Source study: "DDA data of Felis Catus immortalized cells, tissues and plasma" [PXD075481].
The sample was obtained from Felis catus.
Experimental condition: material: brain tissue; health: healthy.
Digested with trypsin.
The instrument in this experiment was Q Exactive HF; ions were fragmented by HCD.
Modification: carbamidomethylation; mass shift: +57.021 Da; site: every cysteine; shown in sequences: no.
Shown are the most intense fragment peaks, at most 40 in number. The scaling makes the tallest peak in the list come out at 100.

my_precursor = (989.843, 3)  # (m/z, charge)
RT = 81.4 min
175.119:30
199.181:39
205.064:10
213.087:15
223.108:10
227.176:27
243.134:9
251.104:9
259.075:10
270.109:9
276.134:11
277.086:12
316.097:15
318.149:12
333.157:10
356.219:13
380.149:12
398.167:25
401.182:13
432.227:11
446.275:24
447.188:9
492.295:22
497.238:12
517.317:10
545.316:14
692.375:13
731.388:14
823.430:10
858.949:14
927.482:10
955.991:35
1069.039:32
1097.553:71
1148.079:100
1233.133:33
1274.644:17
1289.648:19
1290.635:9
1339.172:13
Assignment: ILEM[Oxidation]GITGPEGHALSRPEELEAEAVFR, 99%
Modified residues: oxidation on M4; Intensity explained: 66%; Bond coverage: 14 of 26; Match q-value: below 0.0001; Observed mass: 2966.507 Da
Peak labels: 1148.079: y21++, 1097.553: y20++, 199.181: a2, 955.991: y17++, 1233.133: y23++, 1069.039: y19++, 175.119: y1, 227.176: b2, 492.295: y4, 1289.648: y11, 858.949: y15++, 356.219: b3, 692.375: y6, 318.149: int M[Oxidation]GI, 277.086: int EM[Oxidation], 823.430: y14++, 927.482: y16++, 259.075: int EM[Oxidation]-H2O, 205.064: int M[Oxidation]G, 243.134: int LE